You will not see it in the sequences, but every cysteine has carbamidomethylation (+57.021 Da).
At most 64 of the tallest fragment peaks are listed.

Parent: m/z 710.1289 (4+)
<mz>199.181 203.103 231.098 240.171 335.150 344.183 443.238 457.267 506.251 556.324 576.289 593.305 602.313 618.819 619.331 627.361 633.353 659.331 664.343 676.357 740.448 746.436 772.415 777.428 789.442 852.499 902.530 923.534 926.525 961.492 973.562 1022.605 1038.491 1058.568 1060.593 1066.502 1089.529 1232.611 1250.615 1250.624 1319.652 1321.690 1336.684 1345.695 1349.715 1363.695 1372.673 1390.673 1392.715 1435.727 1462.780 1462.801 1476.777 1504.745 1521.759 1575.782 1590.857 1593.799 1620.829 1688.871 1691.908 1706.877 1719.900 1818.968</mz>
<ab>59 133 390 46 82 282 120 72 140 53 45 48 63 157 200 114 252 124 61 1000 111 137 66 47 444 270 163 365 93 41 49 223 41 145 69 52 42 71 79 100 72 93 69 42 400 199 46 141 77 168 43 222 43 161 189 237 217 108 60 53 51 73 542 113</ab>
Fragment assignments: 335.150 [y2 +CR], 506.251 [y3 +K[+43.0058]], 619.331 [y4 +L], 676.357 [y5 +G], 789.442 [y6 +L], 902.530 [y7 +L], 973.562 [y8 +A], 1060.593 [y9 +S], 231.098 [b2 +TE], 344.183 [b3 +I], 457.267 [b4 +I], 1435.727 [b15], 1593.799 [b17 +SA], 1706.877 [b18 +L], 602.313 [y4-NH3], 659.331 [y5-NH3], 772.415 [y6-NH3], 1504.745 [b16-H2O], 1575.782 [b17-H2O], 1688.871 [b18-H2O], 203.103 [a2]
Best hit: TEIIAETGAGQHGVASALASALLGLK[+43.0058]CR (high, 90%)
Modified residues: carbamylation on K26 | Molecular formula: C120H205N37O40S | Precursor mass error: -0.0 ppm | Share of listed intensity explained: 43%

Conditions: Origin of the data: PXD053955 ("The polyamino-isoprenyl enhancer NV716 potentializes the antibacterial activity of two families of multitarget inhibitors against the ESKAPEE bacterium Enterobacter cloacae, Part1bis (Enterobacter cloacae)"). Derived from Enterobacter cloacae. Experimental condition: strain: ATCC 23355; material: cell lysate; extract: streptavidin enrichment of click-labelled proteins. Proteolysis was carried out with trypsin. Acquisition instrument: Q Exactive Plus. Peaks come from MaxQuant's processed lists, in which most multiply charged fragments are given as 1+.